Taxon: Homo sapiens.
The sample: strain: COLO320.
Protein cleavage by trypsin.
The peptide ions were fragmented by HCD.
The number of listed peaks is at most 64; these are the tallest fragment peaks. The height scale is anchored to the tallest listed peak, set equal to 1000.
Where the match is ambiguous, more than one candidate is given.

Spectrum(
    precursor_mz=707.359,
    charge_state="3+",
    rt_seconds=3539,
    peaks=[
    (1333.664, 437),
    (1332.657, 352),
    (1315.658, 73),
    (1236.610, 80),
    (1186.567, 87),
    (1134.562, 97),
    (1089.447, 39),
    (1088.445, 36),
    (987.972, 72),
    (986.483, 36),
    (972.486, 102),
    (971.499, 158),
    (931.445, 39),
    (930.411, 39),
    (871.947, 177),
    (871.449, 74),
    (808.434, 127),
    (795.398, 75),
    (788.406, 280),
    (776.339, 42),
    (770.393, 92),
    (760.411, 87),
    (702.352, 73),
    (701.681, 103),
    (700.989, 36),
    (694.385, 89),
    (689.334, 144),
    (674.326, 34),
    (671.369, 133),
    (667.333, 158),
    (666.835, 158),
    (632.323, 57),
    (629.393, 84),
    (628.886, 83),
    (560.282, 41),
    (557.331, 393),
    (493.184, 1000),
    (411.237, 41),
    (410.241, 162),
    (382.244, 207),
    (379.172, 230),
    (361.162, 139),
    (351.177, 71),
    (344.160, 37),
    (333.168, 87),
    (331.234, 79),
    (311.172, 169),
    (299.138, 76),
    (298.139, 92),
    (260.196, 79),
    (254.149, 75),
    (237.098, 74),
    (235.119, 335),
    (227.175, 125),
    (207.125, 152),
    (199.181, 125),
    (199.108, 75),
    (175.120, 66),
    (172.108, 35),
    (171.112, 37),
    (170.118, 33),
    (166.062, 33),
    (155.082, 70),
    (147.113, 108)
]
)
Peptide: GSPHPGVGVPTYYNHPEALK
Probability correct: 0.99
Could also be: none found
PTMs: none
Calculated monoisotopic mass: 2119.0487 Da
Explained intensity: 51%
Bond coverage: 12 of 19
Organism: Homo sapiens
Order not shown by the fragments: G1-H4, P5-V7, P10-T11, P16-E17
Assignments: y11+i = 1333.664 | y5 = 557.331 | y11 = 1332.657 | b9 = 788.406 | b4 = 379.172 | PGVG internal = 311.172 | PGVGV internal = 410.241 | y8 = 971.499 | y11^2+i = 667.333 | y11^2 = 666.835 | b8 = 689.334 | b4-H2O = 361.162 | y7 = 808.434 | y1 = 147.113 | precursor-NH3^3 = 701.681 | y9 = 1134.562 | PEA internal = 298.139 | b9-H2O = 770.393 | y6 = 694.385 | a9 = 760.411 | y3 = 331.234 | y2 = 260.196 | PGV internal = 254.149 | y16^2 = 871.449 | a4 = 351.177 | b7 = 632.323 | PTYYNH internal = 776.339